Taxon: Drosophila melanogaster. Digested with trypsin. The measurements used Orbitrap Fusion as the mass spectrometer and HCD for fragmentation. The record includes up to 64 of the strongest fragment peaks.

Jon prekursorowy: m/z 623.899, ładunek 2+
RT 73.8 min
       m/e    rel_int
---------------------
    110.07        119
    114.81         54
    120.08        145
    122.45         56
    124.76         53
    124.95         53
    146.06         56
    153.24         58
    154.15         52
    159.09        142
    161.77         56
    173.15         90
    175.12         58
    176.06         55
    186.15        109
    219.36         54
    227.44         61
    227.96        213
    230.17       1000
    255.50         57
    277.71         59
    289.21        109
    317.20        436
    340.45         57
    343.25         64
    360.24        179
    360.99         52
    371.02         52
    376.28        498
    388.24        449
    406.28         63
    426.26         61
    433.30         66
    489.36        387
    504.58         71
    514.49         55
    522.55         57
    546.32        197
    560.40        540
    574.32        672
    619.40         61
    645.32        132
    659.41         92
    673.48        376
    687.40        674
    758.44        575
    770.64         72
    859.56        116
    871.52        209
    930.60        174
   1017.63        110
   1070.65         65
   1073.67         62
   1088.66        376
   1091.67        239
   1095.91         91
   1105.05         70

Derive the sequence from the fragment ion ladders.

Precursor m/z 623.899, charge 2+, neutral mass 1245.783 Da.

y ladder (C-terminus first), start = water + proton (19.018):
y1 376.28: +357.26 = K(+229.16)
y2 489.36: +113.08 = L/I
y3 560.40: +71.04 = A
y4 673.48: +113.08 = L/I
y5 859.56: +186.08 = W
y6 930.60: +71.04 = A
From the final y ion to the whole peptide (MH+): 316.19 = S with the terminal +229.16

Series: b; read from: N-terminus; start: a proton (1.007):
b1 317.20: +316.19 = S with the terminal +229.16
b2 388.24: +71.04 = A
b3 574.32: +186.08 = W
b4 687.40: +113.08 = L/I
b5 758.44: +71.04 = A
b6 871.52: +113.08 = L/I
From the end of the b ladder to the whole peptide (MH+, less water): 357.26 = K(+229.16)

The peptide assignment is [TMT6plex]-SAWLALK[TMT6plex], for which the calculated mass is 1245.785 Da. The masses do not tell L from I, so that choice is not read from the ladders.

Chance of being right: 99%
Fragment ions: y1 (376.28) | y2 (489.36) | y3 (560.40) | y4 (673.48) | y5 (859.56) | y6 (930.60) | b1 (317.20) | b2 (388.24) | b3 (574.32) | b4 (687.40) | b5 (758.44) | b6 (871.52) | a1 (289.21) | a2 (360.24) | a3 (546.32) | a4 (659.41) | immonium W (159.09) | intact tag (230.17)